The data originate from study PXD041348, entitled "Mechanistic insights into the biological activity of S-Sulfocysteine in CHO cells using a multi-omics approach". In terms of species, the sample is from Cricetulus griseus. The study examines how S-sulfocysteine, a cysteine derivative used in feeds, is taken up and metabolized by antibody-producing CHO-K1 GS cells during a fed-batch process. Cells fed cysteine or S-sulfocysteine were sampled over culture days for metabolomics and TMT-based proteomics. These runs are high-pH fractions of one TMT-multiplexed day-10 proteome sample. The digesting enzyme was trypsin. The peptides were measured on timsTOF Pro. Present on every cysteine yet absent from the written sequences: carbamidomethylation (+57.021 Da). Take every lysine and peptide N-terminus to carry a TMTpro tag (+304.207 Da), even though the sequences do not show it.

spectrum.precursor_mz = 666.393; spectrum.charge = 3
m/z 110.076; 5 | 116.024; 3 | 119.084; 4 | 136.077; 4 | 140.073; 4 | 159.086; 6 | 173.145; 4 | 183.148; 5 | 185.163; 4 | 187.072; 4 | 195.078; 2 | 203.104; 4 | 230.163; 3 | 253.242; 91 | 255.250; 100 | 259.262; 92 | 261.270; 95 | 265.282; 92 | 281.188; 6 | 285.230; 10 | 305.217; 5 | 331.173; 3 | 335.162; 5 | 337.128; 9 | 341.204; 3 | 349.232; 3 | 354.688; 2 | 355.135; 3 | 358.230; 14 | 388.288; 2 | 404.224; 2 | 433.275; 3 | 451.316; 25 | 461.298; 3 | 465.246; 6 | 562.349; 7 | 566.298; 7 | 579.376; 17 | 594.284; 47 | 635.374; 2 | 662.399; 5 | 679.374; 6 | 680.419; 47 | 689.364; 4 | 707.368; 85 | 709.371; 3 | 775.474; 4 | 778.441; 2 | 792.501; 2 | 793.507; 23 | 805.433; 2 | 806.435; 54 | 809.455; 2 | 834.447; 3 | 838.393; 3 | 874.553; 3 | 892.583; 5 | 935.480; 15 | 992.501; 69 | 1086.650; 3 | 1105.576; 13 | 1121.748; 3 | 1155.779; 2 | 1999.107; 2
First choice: CELVEGLVLTQK
ID confidence: very strong
Mods: only the fixed ones
Theoretical neutral mass: 1996.1524 Da
Share of listed intensity explained: 40%
Termini: one end was not made by the enzyme
Marked peaks:
m/z 110.076; 5 <unknown> | 116.024; 3 <unknown> | 119.084; 4 <unknown> | 136.077; 4 <unknown> | 140.073; 4 <unknown> | 159.086; 6 <unknown> | 173.145; 4 <unknown> | 183.148; 5 <unknown> | 185.163; 4 <unknown> | 187.072; 4 <internal-EG> | 195.078; 2 <unknown> | 203.104; 4 <unknown> | 230.163; 3 <unknown> | 253.242; 91 <unknown> | 255.250; 100 <unknown> | 259.262; 92 <unknown> | 261.270; 95 <unknown> | 265.282; 92 <unknown> | 281.188; 6 <unknown> | 285.230; 10 <unknown> | 305.217; 5 <unknown> | 331.173; 3 <unknown> | 335.162; 5 <unknown> | 337.128; 9 <unknown> | 341.204; 3 <unknown> | 349.232; 3 <unknown> | 354.688; 2 <unknown> | 355.135; 3 <unknown> | 358.230; 14 <unknown> | 388.288; 2 <unknown> | 404.224; 2 <unknown> | 433.275; 3 <unknown> | 451.316; 25 <y1> | 461.298; 3 <unknown> | 465.246; 6 <b1> | 562.349; 7 <y2-NH3> | 566.298; 7 <unknown> | 579.376; 17 <y2> | 594.284; 47 <b2> | 635.374; 2 <unknown> | 662.399; 5 <unknown> | 679.374; 6 <a3> | 680.419; 47 <y3> | 689.364; 4 <b3-H2O> | 707.368; 85 <b3> | 709.371; 3 <unknown> | 775.474; 4 <unknown> | 778.441; 2 <a4> | 792.501; 2 <unknown> | 793.507; 23 <y4> | 805.433; 2 <unknown> | 806.435; 54 <b4> | 809.455; 2 <unknown> | 834.447; 3 <unknown> | 838.393; 3 <unknown> | 874.553; 3 <unknown> | 892.583; 5 <y5> | 935.480; 15 <b5> | 992.501; 69 <b6> | 1086.650; 3 <unknown> | 1105.576; 13 <b7> | 1121.748; 3 <unknown> | 1155.779; 2 <unknown> | 1999.107; 2 <unknown>